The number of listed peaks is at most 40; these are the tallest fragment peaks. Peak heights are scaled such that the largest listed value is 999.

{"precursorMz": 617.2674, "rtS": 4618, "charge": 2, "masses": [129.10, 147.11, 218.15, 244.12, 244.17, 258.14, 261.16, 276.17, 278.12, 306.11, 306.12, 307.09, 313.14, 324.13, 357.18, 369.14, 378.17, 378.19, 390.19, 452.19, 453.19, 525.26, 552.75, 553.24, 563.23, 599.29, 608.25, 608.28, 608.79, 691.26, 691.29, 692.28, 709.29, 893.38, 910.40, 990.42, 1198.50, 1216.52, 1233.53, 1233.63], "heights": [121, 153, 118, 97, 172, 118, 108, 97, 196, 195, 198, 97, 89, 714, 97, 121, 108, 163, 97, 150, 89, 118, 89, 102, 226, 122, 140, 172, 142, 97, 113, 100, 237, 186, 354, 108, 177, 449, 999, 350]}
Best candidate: EH[Carbamidomethyl]QEQFC[Carbamidomethyl]AK, 60%; [Carbamidomethyl]-EHQEQFC[Carbamidomethyl]AK, 15%; something unlisted, 25%
The doubt is over which residue is modified.
Measured neutral mass: 1232.520 Da
Assignments for the first candidate:
m/z 147.11: y1
m/z 218.15: y2
m/z 306.12: b2-H2O
m/z 324.13: b2
m/z 378.19: y3
m/z 452.19: b3
m/z 552.75: y8²⁺
m/z 563.23: b4-H2O
m/z 608.25: prec-H2O²⁺
m/z 709.29: b5
m/z 893.38: y7-NH3
m/z 910.40: y7
m/z 1233.53: prec

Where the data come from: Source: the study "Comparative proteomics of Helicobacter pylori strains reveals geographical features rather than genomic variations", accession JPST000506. The sample: organism: Helicobacter pylori. Peptides were produced with trypsin as the protease.